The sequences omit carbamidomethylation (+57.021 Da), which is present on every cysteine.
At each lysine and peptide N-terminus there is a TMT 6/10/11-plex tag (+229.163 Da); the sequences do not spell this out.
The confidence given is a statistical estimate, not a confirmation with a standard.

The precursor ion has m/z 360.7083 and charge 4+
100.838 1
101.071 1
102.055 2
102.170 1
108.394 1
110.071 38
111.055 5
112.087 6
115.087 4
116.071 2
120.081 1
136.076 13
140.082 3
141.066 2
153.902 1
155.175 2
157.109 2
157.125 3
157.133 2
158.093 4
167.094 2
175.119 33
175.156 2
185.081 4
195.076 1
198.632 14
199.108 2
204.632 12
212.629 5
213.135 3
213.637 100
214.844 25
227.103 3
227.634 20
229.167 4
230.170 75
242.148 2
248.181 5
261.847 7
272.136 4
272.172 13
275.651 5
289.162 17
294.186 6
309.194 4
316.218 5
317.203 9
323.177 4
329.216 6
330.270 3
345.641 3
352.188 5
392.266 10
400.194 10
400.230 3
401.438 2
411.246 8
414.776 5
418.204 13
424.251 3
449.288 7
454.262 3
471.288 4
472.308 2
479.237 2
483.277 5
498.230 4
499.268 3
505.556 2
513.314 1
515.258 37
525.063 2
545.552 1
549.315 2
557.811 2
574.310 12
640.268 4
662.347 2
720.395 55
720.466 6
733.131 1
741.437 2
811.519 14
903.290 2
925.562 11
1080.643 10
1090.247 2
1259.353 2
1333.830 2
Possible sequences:
1. SHKNPENR, probability 99%
Theoretical neutral mass: 1438.8047 Da | Mass error: -0.4 ppm | Matched intensity: 41% | Bonds covered: 7 of 7 | Source protein: Kinesin-like protein KIF13B (KIF13B, Q9NQT8) | Protein's organism: Homo sapiens | Observed mass: 1438.804 Da
Fragment ions: 175.119 (y1 +R); 289.162 (y2 +N); 418.204 (y3 +E); 515.258 (y4 +P); 317.203 (b1 +S); 454.262 (b2 +H); 227.634 (b2²⁺); 811.519 (b3 +K); 925.562 (b4 +N); 309.194 (b4³⁺); 157.109 (y1-H2O); 158.093 (y1-NH3); 272.136 (y2-NH3); 400.194 (y3-H2O); 498.230 (y4-NH3); 102.055 (imm(E)); 110.071 (imm(H)); 112.087 (imm(R-NH3)); 230.170 (cleaved tag)

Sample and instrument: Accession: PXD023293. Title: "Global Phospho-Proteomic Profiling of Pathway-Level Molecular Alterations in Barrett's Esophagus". This one is from Homo sapiens. Sample details: material: esophageal biopsy; multiplexed: Barrett's esophagus, paired adjacent normal and non-Barrett's control biopsies. Enzyme used for proteolysis: trypsin. Instrument: Q Exactive HF-X. These are deconvoluted peaks, so an ion of higher charge, the precursor included, can appear at its 1+ m/z.